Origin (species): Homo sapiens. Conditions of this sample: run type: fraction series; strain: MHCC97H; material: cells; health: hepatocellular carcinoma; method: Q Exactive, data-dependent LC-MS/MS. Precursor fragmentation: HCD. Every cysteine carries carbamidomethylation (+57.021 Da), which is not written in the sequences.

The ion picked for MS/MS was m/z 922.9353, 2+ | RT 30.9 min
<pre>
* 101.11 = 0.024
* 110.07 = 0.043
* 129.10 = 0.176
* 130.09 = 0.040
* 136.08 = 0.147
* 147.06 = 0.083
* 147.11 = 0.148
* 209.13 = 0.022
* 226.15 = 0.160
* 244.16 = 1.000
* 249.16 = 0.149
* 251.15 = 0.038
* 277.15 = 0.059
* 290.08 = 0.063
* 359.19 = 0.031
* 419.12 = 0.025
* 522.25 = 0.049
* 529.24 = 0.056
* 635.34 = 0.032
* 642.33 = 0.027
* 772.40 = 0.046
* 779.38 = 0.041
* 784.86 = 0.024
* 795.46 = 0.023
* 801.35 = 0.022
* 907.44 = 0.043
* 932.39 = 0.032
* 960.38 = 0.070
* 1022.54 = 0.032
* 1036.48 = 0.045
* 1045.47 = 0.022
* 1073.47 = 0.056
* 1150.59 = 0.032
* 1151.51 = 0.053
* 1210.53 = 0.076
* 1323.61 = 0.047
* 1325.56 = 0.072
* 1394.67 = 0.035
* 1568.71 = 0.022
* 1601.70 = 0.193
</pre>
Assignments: y1+ +K 147.11, y2+ +P 244.16, y3+ +D 359.19, y4+ +Y 522.25, y5+ +I 635.34, y6+ +H 772.40, y8+ +HL 1022.54, y10+ +GA 1150.59, y12+ +DE 1394.67, b8+ 960.38, b9+ +L 1073.47, b10+ +H 1210.53, b11+ +I 1323.61, b13+ +YD 1601.70, b13++ 801.35, y1-H2O+ 129.10, y1-NH3+ 130.09, y2-H2O+ 226.15, a8+ 932.39, a9+ 1045.47, internal IY-CO 249.16, internal HL 251.15, internal IY 277.15, internal HIYD 529.24, Imm-K 101.11, Imm-H 110.07, Imm-Y 136.08
Call: (carb)-YLMDEGAHLHIYDPK
Certainty: near certain, 99%
Modified residues: carbamylation on the N-terminus
Calculated mass: 1843.8563 Da
Matched intensity: 84%
Cleavages seen: 10 of 14
Neutral mass: 1843.856 Da
Stretches of unproven order: Y1-M3, D4-E5, G6-A7